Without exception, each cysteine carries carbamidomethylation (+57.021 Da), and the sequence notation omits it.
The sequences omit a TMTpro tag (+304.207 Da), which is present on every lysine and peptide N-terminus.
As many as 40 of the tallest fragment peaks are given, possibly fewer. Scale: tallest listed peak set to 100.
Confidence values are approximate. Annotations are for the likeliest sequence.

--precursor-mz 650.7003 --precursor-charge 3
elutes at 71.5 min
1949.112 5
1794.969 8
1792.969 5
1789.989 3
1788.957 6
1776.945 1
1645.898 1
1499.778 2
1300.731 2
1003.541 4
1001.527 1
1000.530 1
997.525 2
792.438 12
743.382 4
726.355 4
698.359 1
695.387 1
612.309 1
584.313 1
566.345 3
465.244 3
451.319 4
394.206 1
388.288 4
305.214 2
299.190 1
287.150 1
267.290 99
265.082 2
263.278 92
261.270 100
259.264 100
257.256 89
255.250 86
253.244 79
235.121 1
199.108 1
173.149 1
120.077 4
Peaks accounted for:
451.319 → y1
465.244 → b1
1499.778 → b10
305.214 → intact tag
612.309 → b2
584.313 → a2
Assignment: CFLSLLENMSK
Confidence in the match: 40%
Competing matches: SAHRGGPQRDAVPAAR 10%
Observed mass: 1949.079 Da

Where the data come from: Species of origin: Cricetulus griseus. The proteins underwent trypsin digestion. Instrument | timsTOF Pro.